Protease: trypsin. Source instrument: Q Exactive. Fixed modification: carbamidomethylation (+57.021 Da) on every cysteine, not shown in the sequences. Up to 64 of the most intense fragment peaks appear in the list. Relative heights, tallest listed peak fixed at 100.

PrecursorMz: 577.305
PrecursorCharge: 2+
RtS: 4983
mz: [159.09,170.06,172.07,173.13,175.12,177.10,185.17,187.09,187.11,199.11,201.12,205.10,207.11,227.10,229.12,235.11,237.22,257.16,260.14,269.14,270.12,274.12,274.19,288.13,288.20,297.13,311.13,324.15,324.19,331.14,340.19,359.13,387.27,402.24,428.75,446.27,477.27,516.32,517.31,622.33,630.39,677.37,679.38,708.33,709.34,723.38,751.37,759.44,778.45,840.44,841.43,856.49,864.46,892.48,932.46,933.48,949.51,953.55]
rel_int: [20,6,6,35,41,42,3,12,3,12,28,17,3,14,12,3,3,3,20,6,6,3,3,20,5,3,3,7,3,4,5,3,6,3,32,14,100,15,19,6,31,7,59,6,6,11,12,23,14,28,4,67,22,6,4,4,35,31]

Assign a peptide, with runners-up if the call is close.
1. GFGNVYEIVR | 99%

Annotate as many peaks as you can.
175.12 [y(1)] | 274.19 [y(2)] | 387.27 [y(3)] | 516.32 [y(4)] | 679.38 [y(5)] | 778.45 [y(6)] | 949.51 [y(8)] | 205.10 [b(2)] | 257.16 [y(2)-NH3] | 187.09 [b(2)-H2O] | 359.13 [b(4)-NH3] | 177.10 [a(2)]

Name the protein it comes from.
Uncharacterized protein (THAPSDRAFT_5045, B8C1T7, Thalassiosira pseudonana), residues 426 to 435.